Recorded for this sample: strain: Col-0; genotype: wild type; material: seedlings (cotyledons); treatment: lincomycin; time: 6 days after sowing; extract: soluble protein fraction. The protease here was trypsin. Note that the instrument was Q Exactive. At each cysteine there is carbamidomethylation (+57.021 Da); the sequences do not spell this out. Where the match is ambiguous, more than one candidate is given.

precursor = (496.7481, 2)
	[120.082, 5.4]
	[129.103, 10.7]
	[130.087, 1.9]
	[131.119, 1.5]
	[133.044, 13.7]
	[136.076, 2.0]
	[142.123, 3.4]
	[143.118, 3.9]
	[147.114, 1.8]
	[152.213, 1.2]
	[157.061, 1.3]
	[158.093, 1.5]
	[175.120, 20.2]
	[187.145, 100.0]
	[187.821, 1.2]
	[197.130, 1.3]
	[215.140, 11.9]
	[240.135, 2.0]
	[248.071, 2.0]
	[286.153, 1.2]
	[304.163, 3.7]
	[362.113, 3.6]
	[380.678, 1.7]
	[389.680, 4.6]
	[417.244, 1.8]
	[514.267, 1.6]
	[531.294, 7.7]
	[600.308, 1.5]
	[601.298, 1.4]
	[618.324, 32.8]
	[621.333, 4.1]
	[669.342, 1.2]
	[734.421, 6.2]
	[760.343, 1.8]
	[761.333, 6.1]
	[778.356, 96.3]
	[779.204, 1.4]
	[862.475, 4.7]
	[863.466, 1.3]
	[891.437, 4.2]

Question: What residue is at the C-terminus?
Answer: Arginine, i.e. R.

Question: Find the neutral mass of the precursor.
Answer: 991.482 Da, calculated as (m/z − 1.00728) × 2.

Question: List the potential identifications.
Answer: TLCSNLER
Confidence: near certain, 99%

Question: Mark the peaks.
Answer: 175.12 (y1+), 304.16 (y2+), 417.24 (y3+), 531.29 (y4+), 618.32 (y5+), 778.36 (y6+), 389.68 (y6++), 891.44 (y7+), 215.14 (b2+), 158.09 (y1-NH3+), 286.15 (y2-H2O+), 514.27 (y4-NH3+), 600.31 (y5-H2O+), 601.30 (y5-NH3+), 760.34 (y6-H2O+), 761.33 (y6-NH3+), 380.68 (y6-H2O++), 197.13 (b2-H2O+), 187.15 (a2+), 248.07 (internal CS), 362.11 (internal CSN), 133.04 (immonium C(cam))

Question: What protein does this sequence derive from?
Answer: Eukaryotic translation initiation factor 3 subunit E (TIF3E1, Q9C5Z3), residues 159 to 166.

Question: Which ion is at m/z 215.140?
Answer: That's b2+ at m/z 215.140, in other words the first 2 residues (TL), charge 1+.

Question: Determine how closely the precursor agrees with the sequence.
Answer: Taking 496.7451 as the calculated m/z, the error equals +6.0 ppm.